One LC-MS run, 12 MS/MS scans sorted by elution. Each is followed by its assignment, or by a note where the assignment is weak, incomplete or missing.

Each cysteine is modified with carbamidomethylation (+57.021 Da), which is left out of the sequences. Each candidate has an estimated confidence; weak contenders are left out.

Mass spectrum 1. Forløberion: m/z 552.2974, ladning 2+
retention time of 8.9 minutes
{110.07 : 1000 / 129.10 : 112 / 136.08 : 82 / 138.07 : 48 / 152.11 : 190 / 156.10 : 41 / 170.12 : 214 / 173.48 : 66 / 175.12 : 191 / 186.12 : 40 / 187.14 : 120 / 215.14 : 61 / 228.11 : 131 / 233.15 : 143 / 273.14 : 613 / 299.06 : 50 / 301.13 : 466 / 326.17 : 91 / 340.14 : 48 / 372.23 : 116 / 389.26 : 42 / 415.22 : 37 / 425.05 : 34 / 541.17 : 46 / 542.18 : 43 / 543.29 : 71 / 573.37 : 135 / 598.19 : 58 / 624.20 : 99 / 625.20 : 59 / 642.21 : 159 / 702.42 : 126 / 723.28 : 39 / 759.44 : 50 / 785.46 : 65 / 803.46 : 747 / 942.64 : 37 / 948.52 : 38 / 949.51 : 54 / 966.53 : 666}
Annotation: {"y(1) +R": 175.12, "y(2) +K(+86.04)": 389.26, "y(4) +AI": 573.37, "y(5) +E": 702.42, "y(6) +T": 803.46, "y(7) +Y": 966.53, "b(2) +HY": 301.13, "y(2)-17": 372.23, "y(6)-18": 785.46, "y(7)-18": 948.52, "y(7)-17": 949.51, "a(2)": 273.14, "parent-18^2": 543.29, "Imm-H": 110.07, "Imm-Y": 136.08}
Interpretation: HYTEAIK(+86.04)R
Estimated probability: 0.90
Other candidates: none
Modified residues: hydroxyisobutyrylation on K7
Molecular formula: C49H78N14O15
Protein's organism: Mus musculus

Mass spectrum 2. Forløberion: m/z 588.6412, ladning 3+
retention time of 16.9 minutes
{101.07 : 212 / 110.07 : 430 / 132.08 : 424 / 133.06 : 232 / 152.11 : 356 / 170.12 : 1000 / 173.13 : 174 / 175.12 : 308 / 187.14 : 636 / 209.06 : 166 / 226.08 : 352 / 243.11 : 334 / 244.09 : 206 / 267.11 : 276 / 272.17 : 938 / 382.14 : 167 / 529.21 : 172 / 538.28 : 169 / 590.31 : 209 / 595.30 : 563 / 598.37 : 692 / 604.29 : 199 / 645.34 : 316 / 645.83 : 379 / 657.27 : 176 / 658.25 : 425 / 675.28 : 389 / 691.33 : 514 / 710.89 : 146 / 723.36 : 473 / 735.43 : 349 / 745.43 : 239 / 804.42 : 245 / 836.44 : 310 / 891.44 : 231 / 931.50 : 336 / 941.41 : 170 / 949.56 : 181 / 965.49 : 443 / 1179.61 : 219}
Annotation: {"y(1) +R": 175.12, "y(2) +P": 272.17, "y(4) +HE": 538.28, "y(5) +G": 595.30, "y(6) +Q": 723.36, "y(7) +I": 836.44, "y(8) +E": 965.49, "y(9) +K(+86.04)": 1179.61, "y(9)^2": 590.31, "y(11)^2 +LQ": 710.89, "b(2) +NQ": 243.11, "y(10)-18^2": 645.34, "y(10)-17^2": 645.83, "b(2)-17": 226.08, "HE internal": 267.11, "Imm-Q": 101.07, "Imm-H": 110.07}
Interpretation: NQTLQK(+86.04)EIQGHEPR
Estimated probability: 0.90
Other candidates: none
Modified residues: hydroxyisobutyrylation on K6
Molecular formula: C74H122N24O26
Protein's organism: Mus musculus

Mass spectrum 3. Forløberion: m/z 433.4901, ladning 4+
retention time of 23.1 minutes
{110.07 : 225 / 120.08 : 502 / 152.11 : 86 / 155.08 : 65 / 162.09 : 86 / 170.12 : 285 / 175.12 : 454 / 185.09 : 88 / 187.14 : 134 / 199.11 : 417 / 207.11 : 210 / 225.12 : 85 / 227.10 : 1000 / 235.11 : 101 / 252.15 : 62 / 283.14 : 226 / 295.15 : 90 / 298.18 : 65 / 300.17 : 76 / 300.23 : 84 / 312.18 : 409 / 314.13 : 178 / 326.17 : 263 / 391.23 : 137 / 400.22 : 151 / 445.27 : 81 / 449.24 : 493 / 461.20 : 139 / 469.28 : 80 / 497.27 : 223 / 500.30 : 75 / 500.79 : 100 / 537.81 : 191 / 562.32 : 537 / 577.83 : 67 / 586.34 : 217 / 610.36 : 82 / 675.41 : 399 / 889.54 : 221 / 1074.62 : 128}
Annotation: {"y(1) +R": 175.12, "y(2) +H": 312.18, "y(3) +H": 449.24, "y(3)^2": 225.12, "y(4) +L": 562.32, "y(5) +I": 675.41, "y(6) +K(+86.04)": 889.54, "y(6)^2": 445.27, "y(8) +GQ": 1074.62, "y(8)^2": 537.81, "y(9)^2 +P": 586.34, "y(9)^3": 391.23, "b(2) +FS": 235.11, "b(4) +PE": 461.20, "y(2)-17": 295.15, "y(7)-17^2": 500.79, "y(9)-17^2": 577.83, "a(2)": 207.11, "PG internal": 155.08, "SP internal": 185.09, "PE-28 internal": 199.11, "PE internal": 227.10, "PGQ internal": 283.14, "SPE internal": 314.13, "PEV internal": 326.17, "GQK(+86.04) internal": 400.22, "PGQK(+86.04) internal": 497.27, "PGQK(+86.04)I internal": 610.36, "Imm-H": 110.07, "Imm-F": 120.08}
Interpretation: FSPEVPGQK(+86.04)ILHHR
Estimated probability: 0.90
Other candidates: none
Modified residues: hydroxyisobutyrylation on K9
Molecular formula: C79H123N23O21
Protein's organism: Mus musculus

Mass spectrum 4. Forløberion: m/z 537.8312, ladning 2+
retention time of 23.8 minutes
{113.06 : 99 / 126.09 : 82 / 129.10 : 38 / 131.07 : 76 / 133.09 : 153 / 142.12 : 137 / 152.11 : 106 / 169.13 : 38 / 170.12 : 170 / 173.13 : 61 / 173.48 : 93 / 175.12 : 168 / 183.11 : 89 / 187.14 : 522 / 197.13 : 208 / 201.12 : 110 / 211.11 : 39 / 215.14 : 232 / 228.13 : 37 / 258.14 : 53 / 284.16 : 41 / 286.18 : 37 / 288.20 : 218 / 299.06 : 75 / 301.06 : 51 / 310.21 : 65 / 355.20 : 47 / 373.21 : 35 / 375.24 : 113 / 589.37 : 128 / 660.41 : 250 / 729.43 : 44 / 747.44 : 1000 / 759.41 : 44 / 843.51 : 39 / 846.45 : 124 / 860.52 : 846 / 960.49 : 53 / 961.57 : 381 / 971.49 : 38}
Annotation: {"y(1) +R": 175.12, "y(2) +I": 288.20, "y(3) +S": 375.24, "y(4) +K(+86.04)": 589.37, "y(5) +A": 660.41, "y(6) +S": 747.44, "y(7) +L": 860.52, "y(8) +T": 961.57, "b(2) +LT": 215.14, "y(6)-18": 729.43, "b(2)-18": 197.13, "b(3)-18": 310.21, "a(2)": 187.14, "LS-28 internal": 173.13, "LS-18 internal": 183.11, "LS internal": 201.12, "AK(+86.04) internal": 286.18, "SAK(+86.04)-18 internal": 355.20, "SAK(+86.04) internal": 373.21}
Interpretation: LTLSAK(+86.04)SIR
Estimated probability: 0.90
Other candidates: none
Modified residues: hydroxyisobutyrylation on K6
Molecular formula: C47H87N13O15
Protein's organism: Mus musculus

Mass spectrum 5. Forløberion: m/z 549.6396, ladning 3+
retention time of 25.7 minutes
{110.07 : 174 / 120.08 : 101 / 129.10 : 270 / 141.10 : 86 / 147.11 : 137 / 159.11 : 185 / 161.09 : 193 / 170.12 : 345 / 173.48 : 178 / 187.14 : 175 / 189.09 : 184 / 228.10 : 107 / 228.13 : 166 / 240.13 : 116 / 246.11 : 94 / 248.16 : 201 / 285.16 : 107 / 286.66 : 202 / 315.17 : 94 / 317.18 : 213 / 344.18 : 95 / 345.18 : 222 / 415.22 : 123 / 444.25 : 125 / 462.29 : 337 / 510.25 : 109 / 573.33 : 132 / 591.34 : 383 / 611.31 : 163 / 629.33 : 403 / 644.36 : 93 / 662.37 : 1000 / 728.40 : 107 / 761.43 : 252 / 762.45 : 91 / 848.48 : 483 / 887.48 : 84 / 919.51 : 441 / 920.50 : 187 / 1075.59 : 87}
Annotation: {"y(1) +K": 147.11, "y(2) +T": 248.16, "y(3) +K(+86.04)": 462.29, "y(4) +E": 591.34, "y(5) +A": 662.37, "y(7) +SV": 848.48, "y(8) +A": 919.51, "b(2) +TS": 189.09, "b(3) +G": 246.11, "b(4) +V": 345.18, "b(5) +V": 444.25, "b(7) +QG": 629.33, "b(8) +V": 728.40, "y(1)-18": 129.10, "y(4)-18": 573.33, "y(5)-18": 644.36, "b(3)-18": 228.10, "b(7)-18": 611.31, "a(2)": 161.09, "a(4)": 317.18, "VQ internal": 228.13, "VQG internal": 285.16, "GVAS internal": 315.17, "EK(+86.04) internal": 344.18, "AEK(+86.04) internal": 415.22}
Interpretation: TSGVVQGVASVAEK(+86.04)TK
Estimated probability: 0.90
Other candidates: none
Modified residues: hydroxyisobutyrylation on K14
Molecular formula: C70H123N19O26
Protein's organism: Mus musculus

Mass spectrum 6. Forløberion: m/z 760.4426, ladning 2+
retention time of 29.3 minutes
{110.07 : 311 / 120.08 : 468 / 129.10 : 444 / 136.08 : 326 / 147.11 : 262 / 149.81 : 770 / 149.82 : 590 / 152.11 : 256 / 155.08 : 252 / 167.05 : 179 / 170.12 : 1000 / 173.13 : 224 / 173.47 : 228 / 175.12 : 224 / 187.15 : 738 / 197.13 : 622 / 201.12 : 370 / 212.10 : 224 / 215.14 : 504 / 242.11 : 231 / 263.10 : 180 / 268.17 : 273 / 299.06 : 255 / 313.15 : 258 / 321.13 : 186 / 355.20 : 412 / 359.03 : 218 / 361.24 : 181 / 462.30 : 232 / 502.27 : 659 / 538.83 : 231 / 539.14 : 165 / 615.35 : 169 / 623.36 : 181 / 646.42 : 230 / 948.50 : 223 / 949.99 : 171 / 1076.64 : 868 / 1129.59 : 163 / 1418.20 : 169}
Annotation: {"y(1) +K": 147.11, "y(2) +K(+86.04)": 361.24, "y(3) +T": 462.30, "y(5) +AI": 646.42, "y(9)": 1076.64, "y(9)^2": 538.83, "b(2) +LT": 215.14, "y(1)-18": 129.10, "b(2)-18": 197.13, "b(3)-18": 268.17, "b(4)-18": 355.20, "a(2)": 187.15, "SAPG internal": 313.15, "PGYLA internal": 502.27, "PGYLAI internal": 615.35, "Imm-Y": 136.08}
Interpretation: LTASAPGYLAITK(+86.04)K
Estimated probability: 0.40
Other candidates: another sequence or form 0.60

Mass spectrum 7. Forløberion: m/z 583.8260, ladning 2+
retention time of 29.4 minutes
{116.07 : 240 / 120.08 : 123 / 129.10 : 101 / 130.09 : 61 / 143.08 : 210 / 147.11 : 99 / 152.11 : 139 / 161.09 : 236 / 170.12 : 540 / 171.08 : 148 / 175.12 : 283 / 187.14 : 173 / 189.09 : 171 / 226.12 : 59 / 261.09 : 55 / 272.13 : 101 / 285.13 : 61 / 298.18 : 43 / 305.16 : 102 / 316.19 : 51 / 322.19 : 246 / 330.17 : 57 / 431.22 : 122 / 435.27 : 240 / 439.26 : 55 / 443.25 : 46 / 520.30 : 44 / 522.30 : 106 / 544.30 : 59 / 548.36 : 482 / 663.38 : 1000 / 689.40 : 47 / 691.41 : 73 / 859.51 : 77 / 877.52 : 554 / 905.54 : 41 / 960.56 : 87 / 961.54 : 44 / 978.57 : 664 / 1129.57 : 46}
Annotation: {"y(1) +R": 175.12, "y(2) +F": 322.19, "y(3) +L": 435.27, "y(4) +L": 548.36, "y(5) +D": 663.38, "y(6) +K(+86.04)": 877.52, "y(6)^2": 439.26, "y(7) +T": 978.57, "b(2) +ST": 189.09, "y(2)-17": 305.16, "y(6)-18": 859.51, "y(7)-18": 960.56, "y(7)-17": 961.54, "b(2)-18": 171.08, "b(3)-18": 272.13, "a(2)": 161.09, "TK(+86.04)-18 internal": 298.18, "TK(+86.04) internal": 316.19, "K(+86.04)D internal": 330.17, "TK(+86.04)D internal": 431.22, "K(+86.04)DL internal": 443.25, "TK(+86.04)DL internal": 544.30, "Imm-F": 120.08}
Interpretation: STTK(+86.04)DLLFR
Estimated probability: 0.90
Other candidates: none
Modified residues: hydroxyisobutyrylation on K4
Molecular formula: C52H87N13O17
Protein's organism: Mus musculus

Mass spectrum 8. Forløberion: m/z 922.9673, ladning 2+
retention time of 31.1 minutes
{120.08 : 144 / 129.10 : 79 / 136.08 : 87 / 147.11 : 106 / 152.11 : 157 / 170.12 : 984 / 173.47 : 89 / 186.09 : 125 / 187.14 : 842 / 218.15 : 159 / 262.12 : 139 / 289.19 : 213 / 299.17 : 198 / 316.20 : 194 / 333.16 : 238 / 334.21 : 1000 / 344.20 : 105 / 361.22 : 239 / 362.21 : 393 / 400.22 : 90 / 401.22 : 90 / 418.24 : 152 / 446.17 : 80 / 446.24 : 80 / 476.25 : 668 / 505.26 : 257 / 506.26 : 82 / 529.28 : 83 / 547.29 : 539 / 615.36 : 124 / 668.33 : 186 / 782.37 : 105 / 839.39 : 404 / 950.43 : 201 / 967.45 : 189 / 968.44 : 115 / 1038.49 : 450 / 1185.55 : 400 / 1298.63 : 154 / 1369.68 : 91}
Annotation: {"y(1) +K": 147.11, "y(2) +A": 218.15, "y(3) +A": 289.19, "y(4) +E": 418.24, "y(5) +S": 505.26, "y(6) +Y": 668.33, "y(7) +N": 782.37, "y(8) +G": 839.39, "y(9) +Q": 967.45, "y(10) +A": 1038.49, "y(11) +F": 1185.55, "y(12) +L": 1298.63, "y(13) +A": 1369.68, "b(2) +K(+86.04)F": 362.21, "b(3) +N": 476.25, "b(4) +A": 547.29, "y(1)-18": 129.10, "y(4)-18": 400.22, "y(9)-17": 950.43, "b(2)-18": 344.20, "b(4)-18": 529.28, "a(1)": 187.14, "a(2)": 334.21, "NA internal": 186.09, "FN internal": 262.12, "NAL internal": 299.17, "FNA internal": 333.16, "FNAL internal": 446.24, "Imm-F": 120.08, "Imm-Y": 136.08}
Interpretation: K(+86.04)FNALFAQGNYSEAAK
Estimated probability: 0.90
Other candidates: none
Modified residues: hydroxyisobutyrylation on K1
Molecular formula: C84H125N21O26

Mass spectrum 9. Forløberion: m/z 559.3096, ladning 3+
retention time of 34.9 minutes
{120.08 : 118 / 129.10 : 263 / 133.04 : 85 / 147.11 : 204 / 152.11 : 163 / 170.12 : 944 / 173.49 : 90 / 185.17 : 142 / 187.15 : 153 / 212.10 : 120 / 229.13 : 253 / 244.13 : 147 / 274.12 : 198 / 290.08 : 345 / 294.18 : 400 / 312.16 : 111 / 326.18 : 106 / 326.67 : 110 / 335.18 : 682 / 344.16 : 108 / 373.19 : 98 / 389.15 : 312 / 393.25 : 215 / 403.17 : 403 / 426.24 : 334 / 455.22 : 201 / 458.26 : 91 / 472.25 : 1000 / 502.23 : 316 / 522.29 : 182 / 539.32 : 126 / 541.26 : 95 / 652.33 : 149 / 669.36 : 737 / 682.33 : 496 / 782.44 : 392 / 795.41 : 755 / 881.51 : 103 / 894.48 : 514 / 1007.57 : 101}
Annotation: {"y(1) +K": 147.11, "y(2) +F": 294.18, "y(3) +V": 393.25, "y(4) +E": 522.29, "y(5) +C": 682.33, "y(6) +L": 795.41, "y(7) +V": 894.48, "y(8) +L": 1007.57, "b(2) +KD": 244.13, "b(4) +PN": 455.22, "b(5) +K(+86.04)": 669.36, "b(5)^2": 335.18, "b(6) +L": 782.44, "b(7) +V": 881.51, "y(1)-18": 129.10, "b(5)-17": 652.33, "b(5)-18^2": 326.18, "b(5)-17^2": 326.67, "PN internal": 212.10, "LC internal": 274.12, "CE internal": 290.08, "VLC internal": 373.19, "CEV internal": 389.15, "LCE internal": 403.17, "PNK(+86.04) internal": 426.24, "VLCE internal": 502.23, "PNK(+86.04)L internal": 539.32, "DPNK(+86.04) internal": 541.26, "Imm-F": 120.08, "Imm-C(cam)": 133.04}
Interpretation: KDPNK(+86.04)LVLCEVFK
Estimated probability: 0.90
Other candidates: none
Modified residues: hydroxyisobutyrylation on K5
Molecular formula: C76H126N18O22S
Protein's organism: Mus musculus

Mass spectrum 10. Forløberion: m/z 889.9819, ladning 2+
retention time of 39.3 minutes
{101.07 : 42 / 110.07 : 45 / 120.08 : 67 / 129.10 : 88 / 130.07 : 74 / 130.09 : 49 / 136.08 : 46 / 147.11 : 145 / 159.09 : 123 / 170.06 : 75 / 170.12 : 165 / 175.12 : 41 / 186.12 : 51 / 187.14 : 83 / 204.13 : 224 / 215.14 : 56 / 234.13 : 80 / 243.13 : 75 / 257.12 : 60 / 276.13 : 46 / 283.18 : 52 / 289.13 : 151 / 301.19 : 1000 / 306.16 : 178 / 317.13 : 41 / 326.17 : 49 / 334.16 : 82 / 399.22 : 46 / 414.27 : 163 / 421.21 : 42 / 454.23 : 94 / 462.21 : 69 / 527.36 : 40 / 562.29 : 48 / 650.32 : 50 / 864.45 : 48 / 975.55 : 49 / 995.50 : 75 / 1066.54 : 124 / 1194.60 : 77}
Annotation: {"y(1) +K": 147.11, "y(2) +G": 204.13, "y(3) +P": 301.19, "y(4) +L": 414.27, "y(5) +I": 527.36, "y(9)": 975.55, "b(2) +WF": 334.16, "b(3) +Q": 462.21, "y(1)-18": 129.10, "y(1)-17": 130.09, "y(2)-18": 186.12, "y(3)-18": 283.18, "a(2)": 306.16, "QQ internal": 257.12, "FQ internal": 276.13, "DGII internal": 399.22, "Imm-Q": 101.07, "Imm-F": 120.08, "Imm-Y": 136.08, "Imm-W": 159.09}
Interpretation: WFQQK(+86.04)YDGIILPGK
Estimated probability: 0.90
Other candidates: none
Modified residues: hydroxyisobutyrylation on K5
Molecular formula: C86H127N19O22
Protein's organism: Mus musculus

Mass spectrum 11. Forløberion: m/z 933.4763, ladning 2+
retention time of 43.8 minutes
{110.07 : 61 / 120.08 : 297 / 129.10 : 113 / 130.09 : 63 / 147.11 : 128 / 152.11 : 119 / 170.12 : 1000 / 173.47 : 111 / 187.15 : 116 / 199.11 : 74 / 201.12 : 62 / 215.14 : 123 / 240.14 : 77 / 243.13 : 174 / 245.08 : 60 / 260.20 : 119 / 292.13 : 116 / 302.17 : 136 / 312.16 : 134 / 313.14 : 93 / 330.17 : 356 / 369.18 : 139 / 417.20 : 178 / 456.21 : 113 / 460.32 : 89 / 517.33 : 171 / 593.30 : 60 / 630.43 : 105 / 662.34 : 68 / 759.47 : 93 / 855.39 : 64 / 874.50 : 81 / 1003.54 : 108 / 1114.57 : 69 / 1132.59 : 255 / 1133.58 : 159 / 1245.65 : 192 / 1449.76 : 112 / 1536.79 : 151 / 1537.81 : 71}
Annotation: {"y(1) +K": 147.11, "y(2) +L": 260.20, "y(4) +SI": 460.32, "y(5) +G": 517.33, "y(6) +L": 630.43, "y(7) +E": 759.47, "y(8) +D": 874.50, "y(9) +E": 1003.54, "y(10) +E": 1132.59, "y(11) +I": 1245.65, "y(13) +GF": 1449.76, "y(14) +S": 1536.79, "b(2) +DK(+86.04)": 330.17, "b(3) +S": 417.20, "y(1)-18": 129.10, "y(1)-17": 130.09, "y(10)-18": 1114.57, "b(2)-18": 312.16, "b(2)-17": 313.14, "b(4)-18": 456.21, "a(2)": 302.17, "SI internal": 201.12, "IE-28 internal": 215.14, "IE internal": 243.13, "ED internal": 245.08, "SGF internal": 292.13, "Imm-F": 120.08}
Interpretation: DK(+86.04)SGFIEEDELGSILK
Estimated probability: 0.90
Other candidates: none
Modified residues: hydroxyisobutyrylation on K2
Molecular formula: C82H132N18O31
Protein's organism: Mus musculus

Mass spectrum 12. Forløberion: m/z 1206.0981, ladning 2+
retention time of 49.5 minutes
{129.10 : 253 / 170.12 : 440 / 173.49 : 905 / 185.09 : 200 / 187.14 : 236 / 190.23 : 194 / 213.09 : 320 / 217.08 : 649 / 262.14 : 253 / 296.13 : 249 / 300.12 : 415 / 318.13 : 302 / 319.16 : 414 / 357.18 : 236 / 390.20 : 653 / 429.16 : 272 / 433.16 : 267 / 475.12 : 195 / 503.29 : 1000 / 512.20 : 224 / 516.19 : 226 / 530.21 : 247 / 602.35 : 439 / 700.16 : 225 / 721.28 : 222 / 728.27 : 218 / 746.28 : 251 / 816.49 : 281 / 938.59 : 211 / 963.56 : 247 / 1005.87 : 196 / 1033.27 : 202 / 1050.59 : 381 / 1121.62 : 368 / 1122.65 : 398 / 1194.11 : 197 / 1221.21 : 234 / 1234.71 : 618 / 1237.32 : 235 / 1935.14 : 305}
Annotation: {"y(2) +DK": 262.14, "y(3) +G": 319.16, "y(4) +A": 390.20, "y(5) +L": 503.29, "y(6) +V": 602.35, "y(7) +K(+86.04)": 816.49, "y(8) +F": 963.56, "y(9) +S": 1050.59, "y(10) +A": 1121.62, "y(11) +I": 1234.71, "y(1)-18": 129.10, "b(2)-18": 213.09, "b(4)-18": 429.16, "b(5)-18": 530.21, "b(7)-18": 746.28, "TD internal": 217.08, "TTD-18 internal": 300.12, "TTD internal": 318.13, "LAGD internal": 357.18, "TDTD internal": 433.16}
Interpretation: ETTDTDTADQVIASFK(+86.04)VLAGDK
Estimated probability: 0.40
Other candidates: another sequence or form 0.60

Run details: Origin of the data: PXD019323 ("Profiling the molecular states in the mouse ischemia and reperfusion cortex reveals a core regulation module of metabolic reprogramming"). Taxonomy: Mus musculus. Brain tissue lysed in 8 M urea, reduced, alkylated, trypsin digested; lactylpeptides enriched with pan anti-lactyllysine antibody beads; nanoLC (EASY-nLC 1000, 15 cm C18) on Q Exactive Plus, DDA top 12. Protein cleavage by trypsin. The instrument was Q Exactive Plus, and the fragmentation method was HCD.